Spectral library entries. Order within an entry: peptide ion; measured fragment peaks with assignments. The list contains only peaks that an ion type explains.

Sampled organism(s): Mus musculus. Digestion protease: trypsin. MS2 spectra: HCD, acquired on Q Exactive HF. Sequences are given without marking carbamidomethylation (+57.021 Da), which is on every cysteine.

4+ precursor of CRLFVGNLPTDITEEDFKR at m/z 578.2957
102.056|16% "Imm-E"
120.081|54% "Imm-F"
175.119|30% "y1+"
314.134|50% "int. PTD"
427.220|18% "int. LPTD"
430.222|9% "b3+"
450.281|14% "y3+"
565.306|11% "y4+"
675.831|25% "y11++"
676.341|32% "y5-H2O+"
694.352|15% "y5+"
733.377|30% "b6+"
823.393|22% "y6+"
847.423|100% "b7+"
924.440|59% "y7+"
960.500|14% "b8+"
1037.527|19% "y8+"
1152.556|21% "y9+"
1253.578|15% "y10+"
Probability: 99%